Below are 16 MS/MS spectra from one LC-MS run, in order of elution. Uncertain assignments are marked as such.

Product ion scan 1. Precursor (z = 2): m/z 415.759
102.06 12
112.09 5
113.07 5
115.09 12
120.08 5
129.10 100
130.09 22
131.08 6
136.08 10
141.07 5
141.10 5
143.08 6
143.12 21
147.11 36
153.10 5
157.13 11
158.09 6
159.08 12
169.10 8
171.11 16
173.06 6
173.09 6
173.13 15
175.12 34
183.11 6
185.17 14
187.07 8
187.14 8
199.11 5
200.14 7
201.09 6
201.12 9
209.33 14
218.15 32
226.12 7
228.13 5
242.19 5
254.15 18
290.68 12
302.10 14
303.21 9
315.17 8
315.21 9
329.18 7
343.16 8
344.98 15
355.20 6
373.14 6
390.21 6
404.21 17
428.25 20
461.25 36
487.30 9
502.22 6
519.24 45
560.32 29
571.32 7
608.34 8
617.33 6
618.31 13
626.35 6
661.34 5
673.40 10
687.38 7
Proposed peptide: none found

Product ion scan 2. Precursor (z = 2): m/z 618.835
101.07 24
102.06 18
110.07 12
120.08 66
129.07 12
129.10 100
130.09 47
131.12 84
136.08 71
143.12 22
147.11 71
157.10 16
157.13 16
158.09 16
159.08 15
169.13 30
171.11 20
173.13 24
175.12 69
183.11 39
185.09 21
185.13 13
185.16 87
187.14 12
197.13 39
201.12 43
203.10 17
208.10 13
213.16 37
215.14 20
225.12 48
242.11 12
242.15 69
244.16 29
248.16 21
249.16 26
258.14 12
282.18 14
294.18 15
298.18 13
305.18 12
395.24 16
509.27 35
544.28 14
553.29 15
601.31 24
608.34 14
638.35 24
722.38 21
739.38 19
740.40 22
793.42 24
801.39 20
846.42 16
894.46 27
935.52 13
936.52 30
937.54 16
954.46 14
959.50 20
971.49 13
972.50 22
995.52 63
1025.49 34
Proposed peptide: LQTTANVNFTK [near certain]
Mods: none | Explained intensity: 36%
Marked peaks:
101.07 24 immonium Q
102.06 18 none
110.07 12 none
120.08 66 immonium F
129.07 12 none
129.10 100 y1-18
130.09 47 y1-17
131.12 84 none
136.08 71 none
143.12 22 none
147.11 71 y1
157.10 16 none
157.13 16 none
158.09 16 none
159.08 15 none
169.13 30 none
171.11 20 none
173.13 24 none
175.12 69 none
183.11 39 none
185.09 21 none
185.13 13 none
185.16 87 none
187.14 12 none
197.13 39 none
201.12 43 none
203.10 17 none
208.10 13 none
213.16 37 none
215.14 20 none
225.12 48 b2-17
242.11 12 none
242.15 69 b2
244.16 29 none
248.16 21 y2
249.16 26 none
258.14 12 none
282.18 14 none
294.18 15 none
298.18 13 none
305.18 12 none
395.24 16 y3
509.27 35 y4
544.28 14 none
553.29 15 y10-18^2
601.31 24 none
608.34 14 y5
638.35 24 none
722.38 21 y6
739.38 19 none
740.40 22 none
793.42 24 y7
801.39 20 none
846.42 16 none
894.46 27 y8
935.52 13 none
936.52 30 none
937.54 16 none
954.46 14 none
959.50 20 none
971.49 13 b9-18
972.50 22 none
995.52 63 y9
1025.49 34 none

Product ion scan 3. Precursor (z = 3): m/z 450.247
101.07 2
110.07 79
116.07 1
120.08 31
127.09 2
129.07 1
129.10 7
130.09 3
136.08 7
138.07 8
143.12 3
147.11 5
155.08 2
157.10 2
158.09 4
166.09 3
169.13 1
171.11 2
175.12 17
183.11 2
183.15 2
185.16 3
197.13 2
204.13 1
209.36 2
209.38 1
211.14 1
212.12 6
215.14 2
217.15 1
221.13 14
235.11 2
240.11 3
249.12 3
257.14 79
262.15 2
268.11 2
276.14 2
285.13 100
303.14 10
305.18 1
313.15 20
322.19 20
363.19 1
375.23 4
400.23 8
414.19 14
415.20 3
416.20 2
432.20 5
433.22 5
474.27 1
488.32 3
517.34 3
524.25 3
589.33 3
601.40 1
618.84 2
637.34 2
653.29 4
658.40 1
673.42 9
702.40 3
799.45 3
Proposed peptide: unknown

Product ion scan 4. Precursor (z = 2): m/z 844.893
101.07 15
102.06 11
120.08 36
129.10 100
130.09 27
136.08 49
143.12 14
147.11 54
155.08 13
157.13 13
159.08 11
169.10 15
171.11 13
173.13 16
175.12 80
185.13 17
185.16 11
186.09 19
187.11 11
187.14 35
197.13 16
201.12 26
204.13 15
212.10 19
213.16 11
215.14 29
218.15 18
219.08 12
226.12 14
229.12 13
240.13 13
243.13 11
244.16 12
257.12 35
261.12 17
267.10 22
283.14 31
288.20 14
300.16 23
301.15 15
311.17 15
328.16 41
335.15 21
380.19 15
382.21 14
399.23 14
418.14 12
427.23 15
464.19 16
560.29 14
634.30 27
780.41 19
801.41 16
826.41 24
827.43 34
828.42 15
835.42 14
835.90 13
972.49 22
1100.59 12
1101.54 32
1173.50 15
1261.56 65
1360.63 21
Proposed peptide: no peptide assigned

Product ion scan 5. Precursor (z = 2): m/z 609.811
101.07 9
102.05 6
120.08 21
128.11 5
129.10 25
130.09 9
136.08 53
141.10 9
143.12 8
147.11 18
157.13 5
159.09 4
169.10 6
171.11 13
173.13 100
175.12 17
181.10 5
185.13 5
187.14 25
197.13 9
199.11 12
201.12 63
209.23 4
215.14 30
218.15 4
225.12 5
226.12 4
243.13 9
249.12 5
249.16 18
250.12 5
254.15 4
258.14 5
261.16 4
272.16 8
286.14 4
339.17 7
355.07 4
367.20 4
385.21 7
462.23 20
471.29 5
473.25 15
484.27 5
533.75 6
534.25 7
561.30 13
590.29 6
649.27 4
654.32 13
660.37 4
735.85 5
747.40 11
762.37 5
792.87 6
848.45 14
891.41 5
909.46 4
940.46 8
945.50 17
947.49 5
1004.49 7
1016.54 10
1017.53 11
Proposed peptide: TLIELDGTDNK [very likely]
Mods: none | Explained intensity: 21%
Marked peaks:
101.07 9 none
102.05 6 immonium E
120.08 21 none
128.11 5 none
129.10 25 y1-18
130.09 9 y1-17
136.08 53 none
141.10 9 none
143.12 8 none
147.11 18 y1
157.13 5 none
159.09 4 none
169.10 6 none
171.11 13 none
173.13 100 none
175.12 17 none
181.10 5 none
185.13 5 none
187.14 25 a2
197.13 9 b2-18
199.11 12 none
201.12 63 none
209.23 4 none
215.14 30 b2
218.15 4 none
225.12 5 none
226.12 4 none
243.13 9 none
249.12 5 none
249.16 18 none
250.12 5 none
254.15 4 none
258.14 5 none
261.16 4 y2
272.16 8 none
286.14 4 none
339.17 7 none
355.07 4 none
367.20 4 none
385.21 7 none
462.23 20 none
471.29 5 none
473.25 15 none
484.27 5 none
533.75 6 none
534.25 7 y5
561.30 13 none
590.29 6 none
649.27 4 y6
654.32 13 none
660.37 4 none
735.85 5 none
747.40 11 none
762.37 5 y7
792.87 6 none
848.45 14 none
891.41 5 y8
909.46 4 none
940.46 8 b9-18
945.50 17 none
947.49 5 none
1004.49 7 y9
1016.54 10 none
1017.53 11 none

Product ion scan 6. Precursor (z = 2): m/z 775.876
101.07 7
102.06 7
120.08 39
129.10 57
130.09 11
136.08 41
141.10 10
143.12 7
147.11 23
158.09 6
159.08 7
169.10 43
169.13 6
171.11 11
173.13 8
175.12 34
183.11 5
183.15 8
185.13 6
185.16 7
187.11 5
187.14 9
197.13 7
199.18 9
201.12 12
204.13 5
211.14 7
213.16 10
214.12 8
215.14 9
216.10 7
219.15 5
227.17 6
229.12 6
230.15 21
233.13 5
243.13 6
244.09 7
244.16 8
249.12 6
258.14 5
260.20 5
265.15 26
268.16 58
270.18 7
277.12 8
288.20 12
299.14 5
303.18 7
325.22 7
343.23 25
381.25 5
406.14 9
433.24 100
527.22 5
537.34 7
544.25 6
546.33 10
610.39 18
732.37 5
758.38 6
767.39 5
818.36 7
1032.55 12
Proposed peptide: none found

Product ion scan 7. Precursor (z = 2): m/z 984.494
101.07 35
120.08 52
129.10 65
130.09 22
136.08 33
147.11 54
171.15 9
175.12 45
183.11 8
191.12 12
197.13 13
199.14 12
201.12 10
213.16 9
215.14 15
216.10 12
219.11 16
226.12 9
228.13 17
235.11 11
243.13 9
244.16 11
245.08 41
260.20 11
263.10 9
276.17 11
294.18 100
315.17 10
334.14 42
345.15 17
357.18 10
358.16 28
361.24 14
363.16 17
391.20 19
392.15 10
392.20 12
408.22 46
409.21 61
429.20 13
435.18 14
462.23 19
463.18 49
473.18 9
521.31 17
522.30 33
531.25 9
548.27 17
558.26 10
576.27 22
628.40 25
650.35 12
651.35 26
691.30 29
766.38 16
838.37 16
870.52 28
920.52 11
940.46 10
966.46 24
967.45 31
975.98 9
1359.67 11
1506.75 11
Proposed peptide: FSQVFSTADDNQPAVTIK [very likely]
Mods: none | Explained intensity: 27%
Marked peaks:
101.07 35 immonium Q
120.08 52 immonium F
129.10 65 y1-18
130.09 22 y1-17
136.08 33 none
147.11 54 y1
171.15 9 none
175.12 45 none
183.11 8 none
191.12 12 none
197.13 13 none
199.14 12 none
201.12 10 none
213.16 9 none
215.14 15 none
216.10 12 none
219.11 16 none
226.12 9 none
228.13 17 none
235.11 11 b2
243.13 9 none
244.16 11 none
245.08 41 none
260.20 11 y2
263.10 9 none
276.17 11 none
294.18 100 none
315.17 10 none
334.14 42 none
345.15 17 b3-18
357.18 10 none
358.16 28 none
361.24 14 y3
363.16 17 b3
391.20 19 none
392.15 10 none
392.20 12 none
408.22 46 none
409.21 61 none
429.20 13 none
435.18 14 none
462.23 19 b4
463.18 49 none
473.18 9 none
521.31 17 none
522.30 33 none
531.25 9 none
548.27 17 none
558.26 10 none
576.27 22 none
628.40 25 y6
650.35 12 none
651.35 26 none
691.30 29 none
766.38 16 none
838.37 16 none
870.52 28 none
920.52 11 none
940.46 10 none
966.46 24 none
967.45 31 none
975.98 9 parent-17^2
1359.67 11 y13
1506.75 11 y14

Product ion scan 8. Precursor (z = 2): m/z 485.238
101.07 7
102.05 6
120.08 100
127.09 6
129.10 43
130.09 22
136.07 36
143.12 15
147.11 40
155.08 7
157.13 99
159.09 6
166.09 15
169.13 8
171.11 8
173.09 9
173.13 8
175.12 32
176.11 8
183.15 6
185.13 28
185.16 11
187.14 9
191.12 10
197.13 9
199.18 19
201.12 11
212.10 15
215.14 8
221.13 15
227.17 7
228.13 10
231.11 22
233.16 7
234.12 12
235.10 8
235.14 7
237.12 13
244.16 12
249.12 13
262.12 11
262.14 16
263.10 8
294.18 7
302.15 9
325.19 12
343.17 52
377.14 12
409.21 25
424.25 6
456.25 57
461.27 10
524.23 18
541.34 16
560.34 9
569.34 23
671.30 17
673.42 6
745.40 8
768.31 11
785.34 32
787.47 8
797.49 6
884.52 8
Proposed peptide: ALNFDFDK [very likely]
Mods: none | Explained intensity: 42%
Marked peaks:
101.07 7 none
102.05 6 none
120.08 100 immonium F
127.09 6 none
129.10 43 y1-18
130.09 22 y1-17
136.07 36 none
143.12 15 none
147.11 40 y1
155.08 7 none
157.13 99 a2
159.09 6 none
166.09 15 none
169.13 8 none
171.11 8 none
173.09 9 none
173.13 8 none
175.12 32 none
176.11 8 none
183.15 6 none
185.13 28 b2
185.16 11 none
187.14 9 none
191.12 10 none
197.13 9 none
199.18 19 none
201.12 11 none
212.10 15 none
215.14 8 none
221.13 15 none
227.17 7 none
228.13 10 none
231.11 22 none
233.16 7 none
234.12 12 none
235.10 8 none
235.14 7 none
237.12 13 none
244.16 12 none
249.12 13 none
262.12 11 none
262.14 16 y2
263.10 8 none
294.18 7 none
302.15 9 none
325.19 12 none
343.17 52 none
377.14 12 NFD internal
409.21 25 y3
424.25 6 none
456.25 57 none
461.27 10 none
524.23 18 y4
541.34 16 none
560.34 9 none
569.34 23 none
671.30 17 y5
673.42 6 none
745.40 8 none
768.31 11 y6-17
785.34 32 y6
787.47 8 none
797.49 6 none
884.52 8 none

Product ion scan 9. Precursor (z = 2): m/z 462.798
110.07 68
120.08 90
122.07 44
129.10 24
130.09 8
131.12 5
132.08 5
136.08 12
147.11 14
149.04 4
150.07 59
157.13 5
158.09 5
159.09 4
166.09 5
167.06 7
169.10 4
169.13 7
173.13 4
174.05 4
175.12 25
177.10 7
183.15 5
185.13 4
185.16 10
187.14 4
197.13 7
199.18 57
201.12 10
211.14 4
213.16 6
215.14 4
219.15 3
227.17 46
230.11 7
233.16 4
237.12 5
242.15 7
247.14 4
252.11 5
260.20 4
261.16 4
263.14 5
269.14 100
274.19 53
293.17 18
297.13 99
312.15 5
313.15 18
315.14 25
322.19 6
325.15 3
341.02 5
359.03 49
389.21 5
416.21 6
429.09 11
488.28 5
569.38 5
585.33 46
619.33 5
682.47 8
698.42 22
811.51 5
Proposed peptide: ILLPVDVR [near certain]
Mods: none | Explained intensity: 26%
Marked peaks:
110.07 68 none
120.08 90 none
122.07 44 none
129.10 24 none
130.09 8 none
131.12 5 none
132.08 5 none
136.08 12 none
147.11 14 none
149.04 4 none
150.07 59 none
157.13 5 none
158.09 5 y1-17
159.09 4 none
166.09 5 none
167.06 7 none
169.10 4 none
169.13 7 none
173.13 4 none
174.05 4 none
175.12 25 y1
177.10 7 none
183.15 5 none
185.13 4 none
185.16 10 none
187.14 4 none
197.13 7 none
199.18 57 a2
201.12 10 none
211.14 4 none
213.16 6 none
215.14 4 none
219.15 3 none
227.17 46 b2
230.11 7 none
233.16 4 none
237.12 5 none
242.15 7 none
247.14 4 none
252.11 5 none
260.20 4 none
261.16 4 none
263.14 5 none
269.14 100 none
274.19 53 y2
293.17 18 y5^2
297.13 99 none
312.15 5 PVD internal
313.15 18 none
315.14 25 none
322.19 6 none
325.15 3 none
341.02 5 none
359.03 49 none
389.21 5 y3
416.21 6 none
429.09 11 none
488.28 5 y4
569.38 5 none
585.33 46 y5
619.33 5 none
682.47 8 none
698.42 22 y6
811.51 5 none

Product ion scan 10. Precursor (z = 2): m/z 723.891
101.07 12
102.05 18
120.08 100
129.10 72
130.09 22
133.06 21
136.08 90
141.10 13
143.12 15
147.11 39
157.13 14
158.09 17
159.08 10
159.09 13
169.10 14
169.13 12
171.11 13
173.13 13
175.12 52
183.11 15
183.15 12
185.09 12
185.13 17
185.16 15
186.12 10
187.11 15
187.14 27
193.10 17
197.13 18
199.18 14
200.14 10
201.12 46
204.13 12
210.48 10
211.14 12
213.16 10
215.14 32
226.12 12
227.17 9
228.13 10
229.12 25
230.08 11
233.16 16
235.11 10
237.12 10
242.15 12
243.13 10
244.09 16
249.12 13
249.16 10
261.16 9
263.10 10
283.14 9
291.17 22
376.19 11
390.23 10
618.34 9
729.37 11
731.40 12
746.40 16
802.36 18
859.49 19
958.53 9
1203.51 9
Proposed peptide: LTNC[Carbamidomethyl]VIQEVVSGK [very likely]
Mods: carbamidomethylation on C4 | Explained intensity: 28%
Marked peaks:
101.07 12 immonium Q
102.05 18 immonium E
120.08 100 none
129.10 72 y1-18
130.09 22 y1-17
133.06 21 none
136.08 90 none
141.10 13 none
143.12 15 none
147.11 39 y1
157.13 14 none
158.09 17 none
159.08 10 none
159.09 13 none
169.10 14 none
169.13 12 none
171.11 13 none
173.13 13 none
175.12 52 none
183.11 15 none
183.15 12 none
185.09 12 none
185.13 17 none
185.16 15 none
186.12 10 y2-18
187.11 15 y2-17
187.14 27 a2
193.10 17 none
197.13 18 b2-18
199.18 14 none
200.14 10 none
201.12 46 none
204.13 12 y2
210.48 10 none
211.14 12 none
213.16 10 none
215.14 32 b2
226.12 12 none
227.17 9 none
228.13 10 none
229.12 25 none
230.08 11 none
233.16 16 none
235.11 10 none
237.12 10 none
242.15 12 none
243.13 10 none
244.09 16 none
249.12 13 none
249.16 10 none
261.16 9 none
263.10 10 none
283.14 9 none
291.17 22 y3
376.19 11 none
390.23 10 y4
618.34 9 none
729.37 11 y7-17
731.40 12 none
746.40 16 y7
802.36 18 none
859.49 19 none
958.53 9 none
1203.51 9 none

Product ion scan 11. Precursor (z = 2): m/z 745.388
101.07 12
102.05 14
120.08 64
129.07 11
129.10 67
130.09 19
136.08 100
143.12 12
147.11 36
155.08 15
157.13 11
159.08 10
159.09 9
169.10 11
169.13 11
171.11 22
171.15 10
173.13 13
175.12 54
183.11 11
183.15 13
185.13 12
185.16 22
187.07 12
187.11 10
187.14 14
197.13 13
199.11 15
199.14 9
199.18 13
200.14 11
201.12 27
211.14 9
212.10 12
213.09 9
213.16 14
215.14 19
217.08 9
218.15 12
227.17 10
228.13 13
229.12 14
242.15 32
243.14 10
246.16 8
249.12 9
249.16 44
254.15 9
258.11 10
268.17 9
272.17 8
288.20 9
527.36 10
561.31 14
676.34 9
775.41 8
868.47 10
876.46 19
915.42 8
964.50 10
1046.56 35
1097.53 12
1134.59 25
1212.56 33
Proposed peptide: AGESVGLTVDAFAPR [very likely]
Mods: none | Explained intensity: 23%
Marked peaks:
101.07 12 a2
102.05 14 immonium E
120.08 64 immonium F
129.07 11 b2
129.10 67 none
130.09 19 none
136.08 100 none
143.12 12 none
147.11 36 none
155.08 15 none
157.13 11 none
159.08 10 none
159.09 9 none
169.10 11 none
169.13 11 none
171.11 22 none
171.15 10 none
173.13 13 none
175.12 54 y1
183.11 11 none
183.15 13 none
185.13 12 none
185.16 22 none
187.07 12 none
187.11 10 none
187.14 14 none
197.13 13 none
199.11 15 none
199.14 9 none
199.18 13 none
200.14 11 none
201.12 27 none
211.14 9 none
212.10 12 none
213.09 9 none
213.16 14 none
215.14 19 none
217.08 9 none
218.15 12 none
227.17 10 none
228.13 13 none
229.12 14 none
242.15 32 none
243.14 10 none
246.16 8 none
249.12 9 none
249.16 44 none
254.15 9 none
258.11 10 b3
268.17 9 none
272.17 8 y2
288.20 9 none
527.36 10 none
561.31 14 y5
676.34 9 y6
775.41 8 y7
868.47 10 none
876.46 19 y8
915.42 8 none
964.50 10 none
1046.56 35 y10
1097.53 12 none
1134.59 25 none
1212.56 33 none

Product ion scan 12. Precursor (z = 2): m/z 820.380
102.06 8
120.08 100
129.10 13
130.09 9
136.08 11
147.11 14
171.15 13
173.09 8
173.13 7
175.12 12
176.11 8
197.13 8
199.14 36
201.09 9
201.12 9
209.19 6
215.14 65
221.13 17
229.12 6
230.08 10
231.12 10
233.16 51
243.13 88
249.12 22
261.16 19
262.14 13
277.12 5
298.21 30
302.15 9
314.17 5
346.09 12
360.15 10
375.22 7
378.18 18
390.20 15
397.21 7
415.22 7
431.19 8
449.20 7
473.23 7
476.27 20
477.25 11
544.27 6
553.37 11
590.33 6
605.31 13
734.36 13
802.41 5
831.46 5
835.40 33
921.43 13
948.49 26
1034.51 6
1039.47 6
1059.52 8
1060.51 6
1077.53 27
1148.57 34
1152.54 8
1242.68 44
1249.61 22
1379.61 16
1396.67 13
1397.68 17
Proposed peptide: FLDDDLTDDIVC[Carbamidomethyl]AK [near certain]
Mods: carbamidomethylation on C12 | Explained intensity: 27%
Marked peaks:
102.06 8 none
120.08 100 immonium F
129.10 13 y1-18
130.09 9 y1-17
136.08 11 none
147.11 14 y1
171.15 13 none
173.09 8 none
173.13 7 none
175.12 12 none
176.11 8 none
197.13 8 none
199.14 36 none
201.09 9 none
201.12 9 y2-17
209.19 6 none
215.14 65 none
221.13 17 none
229.12 6 none
230.08 10 none
231.12 10 none
233.16 51 a2
243.13 88 none
249.12 22 none
261.16 19 b2
262.14 13 none
277.12 5 none
298.21 30 none
302.15 9 none
314.17 5 none
346.09 12 DDD internal
360.15 10 none
375.22 7 none
378.18 18 y3
390.20 15 none
397.21 7 none
415.22 7 none
431.19 8 none
449.20 7 none
473.23 7 none
476.27 20 none
477.25 11 y4
544.27 6 none
553.37 11 none
590.33 6 y5
605.31 13 none
734.36 13 none
802.41 5 none
831.46 5 none
835.40 33 none
921.43 13 y8
948.49 26 none
1034.51 6 y9
1039.47 6 none
1059.52 8 none
1060.51 6 none
1077.53 27 none
1148.57 34 none
1152.54 8 none
1242.68 44 none
1249.61 22 none
1379.61 16 y12
1396.67 13 none
1397.68 17 none

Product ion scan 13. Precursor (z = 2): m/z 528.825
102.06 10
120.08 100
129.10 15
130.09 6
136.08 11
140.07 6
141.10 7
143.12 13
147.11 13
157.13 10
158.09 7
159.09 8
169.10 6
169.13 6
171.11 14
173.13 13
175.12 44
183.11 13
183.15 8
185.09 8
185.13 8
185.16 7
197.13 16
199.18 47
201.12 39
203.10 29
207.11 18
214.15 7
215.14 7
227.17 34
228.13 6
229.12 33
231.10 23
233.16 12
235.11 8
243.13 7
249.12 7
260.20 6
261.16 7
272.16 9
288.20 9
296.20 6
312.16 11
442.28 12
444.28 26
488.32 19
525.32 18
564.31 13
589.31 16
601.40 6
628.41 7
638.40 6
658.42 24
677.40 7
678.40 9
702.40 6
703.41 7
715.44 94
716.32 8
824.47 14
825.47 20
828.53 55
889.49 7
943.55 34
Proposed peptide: VELGGISLIR [near certain]
Mods: none | Explained intensity: 32%
Marked peaks:
102.06 10 immonium E
120.08 100 none
129.10 15 none
130.09 6 none
136.08 11 none
140.07 6 none
141.10 7 none
143.12 13 none
147.11 13 none
157.13 10 none
158.09 7 y1-17
159.09 8 none
169.10 6 none
169.13 6 none
171.11 14 none
173.13 13 none
175.12 44 y1
183.11 13 none
183.15 8 none
185.09 8 none
185.13 8 none
185.16 7 none
197.13 16 none
199.18 47 none
201.12 39 a2
203.10 29 none
207.11 18 none
214.15 7 none
215.14 7 none
227.17 34 none
228.13 6 LGG internal
229.12 33 b2
231.10 23 none
233.16 12 none
235.11 8 none
243.13 7 none
249.12 7 none
260.20 6 none
261.16 7 none
272.16 9 none
288.20 9 y2
296.20 6 none
312.16 11 none
442.28 12 none
444.28 26 none
488.32 19 y4
525.32 18 none
564.31 13 none
589.31 16 none
601.40 6 y5
628.41 7 none
638.40 6 none
658.42 24 y6
677.40 7 none
678.40 9 none
702.40 6 none
703.41 7 none
715.44 94 y7
716.32 8 none
824.47 14 none
825.47 20 none
828.53 55 y8
889.49 7 none
943.55 34 none

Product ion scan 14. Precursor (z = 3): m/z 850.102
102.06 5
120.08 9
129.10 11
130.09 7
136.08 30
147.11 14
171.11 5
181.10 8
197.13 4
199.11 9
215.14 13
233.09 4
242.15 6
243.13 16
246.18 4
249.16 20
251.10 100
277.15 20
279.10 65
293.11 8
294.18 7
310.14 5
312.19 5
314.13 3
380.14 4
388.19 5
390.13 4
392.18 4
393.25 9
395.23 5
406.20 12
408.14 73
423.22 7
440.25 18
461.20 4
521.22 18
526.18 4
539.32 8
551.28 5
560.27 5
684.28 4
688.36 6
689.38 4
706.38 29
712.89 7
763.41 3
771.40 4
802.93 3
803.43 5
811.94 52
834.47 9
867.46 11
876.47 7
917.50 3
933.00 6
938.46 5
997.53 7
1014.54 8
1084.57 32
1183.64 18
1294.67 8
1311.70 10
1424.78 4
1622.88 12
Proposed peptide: DYELYLEPTLQVSYKPTDFVK [near certain]
Mods: none | Explained intensity: 94%
Marked peaks:
102.06 5 immonium E
120.08 9 immonium F
129.10 11 y1-18
130.09 7 y1-17
136.08 30 immonium Y
147.11 14 y1
171.11 5 PT-28 internal
181.10 8 PT-18 internal
197.13 4 y3^2
199.11 9 PT internal
215.14 13 TL internal
233.09 4 none
242.15 6 LQ internal
243.13 16 EL internal
246.18 4 y2
249.16 20 LY-28 internal
251.10 100 a2
277.15 20 LY internal
279.10 65 b2
293.11 8 YE internal
294.18 7 PTL-18 internal
310.14 5 none
312.19 5 PTL internal
314.13 3 PTD internal
380.14 4 a3
388.19 5 YEL-18 internal
390.13 4 b3-18
392.18 4 none
393.25 9 y3
395.23 5 none
406.20 12 YEL internal
408.14 73 b3
423.22 7 none
440.25 18 PTLQ internal
461.20 4 PTDF internal
521.22 18 b4
526.18 4 none
539.32 8 PTLQV internal
551.28 5 none
560.27 5 PTDFV internal
684.28 4 b5
688.36 6 y6-18
689.38 4 none
706.38 29 y6
712.89 7 y12^2
763.41 3 y13^2
771.40 4 none
802.93 3 y14-18^2
803.43 5 y14-17^2
811.94 52 y14^2
834.47 9 y7
867.46 11 y15-18^2
876.47 7 y15^2
917.50 3 none
933.00 6 y16^2
938.46 5 none
997.53 7 y8
1014.54 8 y17^2
1084.57 32 y9
1183.64 18 y10
1294.67 8 y11-17
1311.70 10 y11
1424.78 4 y12
1622.88 12 y14

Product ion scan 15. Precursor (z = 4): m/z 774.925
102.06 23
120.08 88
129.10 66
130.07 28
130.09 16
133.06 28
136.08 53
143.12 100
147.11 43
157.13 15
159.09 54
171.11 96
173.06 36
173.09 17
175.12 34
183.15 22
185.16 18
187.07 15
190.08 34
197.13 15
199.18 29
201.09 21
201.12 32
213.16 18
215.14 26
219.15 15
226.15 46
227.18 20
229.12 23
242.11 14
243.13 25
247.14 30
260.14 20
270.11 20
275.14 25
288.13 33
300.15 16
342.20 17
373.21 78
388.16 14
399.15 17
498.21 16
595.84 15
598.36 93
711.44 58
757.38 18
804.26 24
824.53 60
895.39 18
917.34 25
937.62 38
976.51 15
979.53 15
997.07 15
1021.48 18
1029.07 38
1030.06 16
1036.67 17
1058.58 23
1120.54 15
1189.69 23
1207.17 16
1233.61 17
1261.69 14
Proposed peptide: VAEGTQVLELPFKGDDITM[Oxidation]VLILPKPEK [very likely]
Mods: oxidation on M19 | Explained intensity: 44%
Marked peaks:
102.06 23 immonium E
120.08 88 immonium F
129.10 66 y1-18
130.07 28 none
130.09 16 y1-17
133.06 28 none
136.08 53 none
143.12 100 a2
147.11 43 y1
157.13 15 none
159.09 54 none
171.11 96 b2
173.06 36 none
173.09 17 none
175.12 34 none
183.15 22 none
185.16 18 none
187.07 15 none
190.08 34 none
197.13 15 none
199.18 29 none
201.09 21 none
201.12 32 none
213.16 18 none
215.14 26 none
219.15 15 none
226.15 46 none
227.18 20 none
229.12 23 none
242.11 14 none
243.13 25 none
247.14 30 none
260.14 20 none
270.11 20 none
275.14 25 none
288.13 33 none
300.15 16 b3
342.20 17 VLE internal
373.21 78 y3
388.16 14 none
399.15 17 none
498.21 16 none
595.84 15 none
598.36 93 y5
711.44 58 y6
757.38 18 none
804.26 24 none
824.53 60 y7
895.39 18 none
917.34 25 none
937.62 38 y8
976.51 15 none
979.53 15 none
997.07 15 y18-64^2
1021.48 18 none
1029.07 38 y18^2
1030.06 16 none
1036.67 17 y9
1058.58 23 none
1120.54 15 none
1189.69 23 none
1207.17 16 none
1233.61 17 none
1261.69 14 none

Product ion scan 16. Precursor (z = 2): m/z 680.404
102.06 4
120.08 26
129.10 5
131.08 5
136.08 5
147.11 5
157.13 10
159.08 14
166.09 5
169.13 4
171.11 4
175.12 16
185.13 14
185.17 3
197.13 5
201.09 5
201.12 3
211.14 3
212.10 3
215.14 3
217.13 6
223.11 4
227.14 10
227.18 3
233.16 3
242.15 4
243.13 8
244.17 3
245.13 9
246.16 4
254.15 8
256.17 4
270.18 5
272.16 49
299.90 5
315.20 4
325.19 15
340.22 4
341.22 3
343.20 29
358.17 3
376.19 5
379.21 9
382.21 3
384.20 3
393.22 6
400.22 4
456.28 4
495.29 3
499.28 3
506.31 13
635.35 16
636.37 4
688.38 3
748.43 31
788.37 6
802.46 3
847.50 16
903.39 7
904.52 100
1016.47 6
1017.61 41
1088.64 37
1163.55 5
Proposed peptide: SAIALGVLELFAR [near certain]
Mods: none | Explained intensity: 77%
Marked peaks:
102.06 4 immonium E
120.08 26 immonium F
129.10 5 none
131.08 5 a2
136.08 5 none
147.11 5 none
157.13 10 AI-28 internal
159.08 14 b2
166.09 5 none
169.13 4 none
171.11 4 LG internal
175.12 16 y1
185.13 14 AI internal
185.17 3 none
197.13 5 none
201.09 5 none
201.12 3 none
211.14 3 none
212.10 3 none
215.14 3 LE-28 internal
217.13 6 none
223.11 4 none
227.14 10 none
227.18 3 none
233.16 3 none
242.15 4 ALG internal
243.13 8 LE internal
244.17 3 a3
245.13 9 none
246.16 4 y2
254.15 8 b3-18
256.17 4 AIA internal
270.18 5 LGV internal
272.16 49 b3
299.90 5 none
315.20 4 a4
325.19 15 b4-18
340.22 4 none
341.22 3 ALGV internal
343.20 29 b4
358.17 3 none
376.19 5 y3-17
379.21 9 none
382.21 3 none
384.20 3 none
393.22 6 y3
400.22 4 none
456.28 4 b5
495.29 3 b6-18
499.28 3 none
506.31 13 y4
635.35 16 y5
636.37 4 none
688.38 3 none
748.43 31 y6
788.37 6 none
802.46 3 none
847.50 16 y7
903.39 7 none
904.52 100 y8
1016.47 6 none
1017.61 41 y9
1088.64 37 y10
1163.55 5 none

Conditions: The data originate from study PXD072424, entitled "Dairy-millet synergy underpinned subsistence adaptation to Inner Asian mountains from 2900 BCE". Recorded for this sample: organism: Homo sapiens; material: dental calculus; extract: EDTA demineralization, FASP tryptic digest. Protein cleavage by trypsin. Source instrument: Q Exactive HF.